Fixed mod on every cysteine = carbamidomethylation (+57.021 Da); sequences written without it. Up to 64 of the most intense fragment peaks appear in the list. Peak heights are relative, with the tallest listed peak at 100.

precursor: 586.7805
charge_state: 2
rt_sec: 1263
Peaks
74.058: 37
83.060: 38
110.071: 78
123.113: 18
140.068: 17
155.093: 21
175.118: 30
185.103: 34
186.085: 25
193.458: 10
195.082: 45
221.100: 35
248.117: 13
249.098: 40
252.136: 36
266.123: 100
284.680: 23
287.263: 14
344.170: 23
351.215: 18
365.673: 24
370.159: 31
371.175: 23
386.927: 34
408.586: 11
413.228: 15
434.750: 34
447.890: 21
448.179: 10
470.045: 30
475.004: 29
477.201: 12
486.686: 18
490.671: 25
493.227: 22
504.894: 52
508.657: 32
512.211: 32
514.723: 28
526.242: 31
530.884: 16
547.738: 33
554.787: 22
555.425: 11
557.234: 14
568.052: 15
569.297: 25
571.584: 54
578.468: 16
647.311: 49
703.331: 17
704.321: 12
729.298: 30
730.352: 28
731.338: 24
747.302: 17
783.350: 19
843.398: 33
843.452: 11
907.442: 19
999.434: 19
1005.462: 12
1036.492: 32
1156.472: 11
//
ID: HQIM(ox)PYPDR
Conf.: 90%
Share of listed intensity explained: 22%; Cleavages seen: 3 of 8; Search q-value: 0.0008; Measured neutral mass: 1171.546 Da; Residues the ladder does not order: H1-Q2, I3-M4, P5-D8
Fragment matches:
110.071: immonium H
175.118: y1
249.098: b2-NH3
266.123: b2
351.215: a3
526.242: b4
647.311: y5
730.352: y6-CH4SO

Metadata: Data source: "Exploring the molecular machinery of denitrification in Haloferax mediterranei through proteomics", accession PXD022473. The sample analysed here came from Haloferax mediterranei ATCC 33500. Sample conditions: strain: R-4 (ATCC 33500); material: membrane fraction (detergent micelles); genotype: wild type; treatment: anaerobic with 50 mM nitrate (denitrifying); time: 6 days anaerobic incubation; medium: 20% salt water with 0.5% yeast extract; extract: Triton X-100 solubilised membrane proteins; method: reversed-phase peptide LC, positive ESI QTOF, Auto MS/MS. Proteolytic enzyme: trypsin. Acquired with CID fragmentation.